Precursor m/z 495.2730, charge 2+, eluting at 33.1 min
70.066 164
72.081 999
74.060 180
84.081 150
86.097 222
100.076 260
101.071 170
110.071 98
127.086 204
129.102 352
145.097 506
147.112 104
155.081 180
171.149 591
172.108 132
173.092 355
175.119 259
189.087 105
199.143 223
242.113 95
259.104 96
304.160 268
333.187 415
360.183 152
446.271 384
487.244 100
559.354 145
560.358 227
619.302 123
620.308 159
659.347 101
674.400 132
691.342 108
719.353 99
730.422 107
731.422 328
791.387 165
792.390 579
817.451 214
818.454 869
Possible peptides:
1. ATSGNLIASR [99%]
Modifications: none; Chemical formula: C40H72N14O15; Theoretical neutral mass: 988.5302 Da; Explained intensity: 31%; Cleavages seen: 6 of 9; Source protein: Proteasome subunit beta (prcB, A0A9R0NZH1); Order not fixed by the main ion series: A1-T2, G4-N5, A8-S9
Labelled peaks:
70.066 164 unknown
72.081 999 unknown
74.060 180 Imm-T
84.081 150 unknown
86.097 222 Imm-L/I
100.076 260 unknown
101.071 170 unknown
110.071 98 unknown
127.086 204 unknown
129.102 352 unknown
145.097 506 a2
147.112 104 unknown
155.081 180 b2-H2O
171.149 591 unknown
172.108 132 unknown
173.092 355 b2
175.119 259 y1
189.087 105 unknown
199.143 223 unknown
242.113 95 b3-H2O
259.104 96 internal-SGN
304.160 268 unknown
333.187 415 y3
360.183 152 unknown
446.271 384 y4
487.244 100 unknown
559.354 145 y5
560.358 227 unknown
619.302 123 unknown
620.308 159 unknown
659.347 101 unknown
674.400 132 unknown
691.342 108 unknown
719.353 99 unknown
730.422 107 y7
731.422 328 unknown
791.387 165 unknown
792.390 579 unknown
817.451 214 y8
818.454 869 unknown

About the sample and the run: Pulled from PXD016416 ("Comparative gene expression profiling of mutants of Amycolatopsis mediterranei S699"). organism=Amycolatopsis mediterranei S699. Sample conditions: material: cells. Digestion: trypsin. MS/MS acquired on Q Exactive.